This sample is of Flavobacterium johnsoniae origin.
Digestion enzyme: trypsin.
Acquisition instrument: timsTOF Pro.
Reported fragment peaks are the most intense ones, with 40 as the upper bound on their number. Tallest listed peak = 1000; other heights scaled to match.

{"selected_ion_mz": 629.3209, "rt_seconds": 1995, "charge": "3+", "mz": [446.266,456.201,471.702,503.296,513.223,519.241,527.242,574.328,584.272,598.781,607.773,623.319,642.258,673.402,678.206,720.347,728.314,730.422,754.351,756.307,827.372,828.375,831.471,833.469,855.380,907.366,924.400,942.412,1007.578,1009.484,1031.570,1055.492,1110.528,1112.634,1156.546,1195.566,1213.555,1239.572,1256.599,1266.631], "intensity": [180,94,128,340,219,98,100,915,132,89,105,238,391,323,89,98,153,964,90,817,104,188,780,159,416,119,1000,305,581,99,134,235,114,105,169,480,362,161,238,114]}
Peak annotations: 446.266 y4; 456.201 b3; 471.702 b8^2; 503.296 y5; 513.223 b4; 519.241 b9-H2O^2; 574.328 y6; 598.781 b11-NH3^2; 623.319 prec-H2O^3; 642.258 b5; 673.402 y7; 728.314 a6; 730.422 y8; 756.307 b6; 831.471 y9; 855.380 b7; 924.400 b8-H2O; 942.412 b8; 1031.570 y11; 1055.492 b9; 1112.634 y12-H2O; 1156.546 b10; 1195.566 b11-H2O; 1213.555 b11
Proposed peptide: H[Carbamidomethyl]NFGENVSLTGVAGGTIR [moderate, 65%]; alternatively [Carbamidomethyl]-HNFGENVSLTGVAGGTIR [very weak, 10%]; alternatively something else [very weak, 25%]
Positional isomers that this scan does not fully resolve.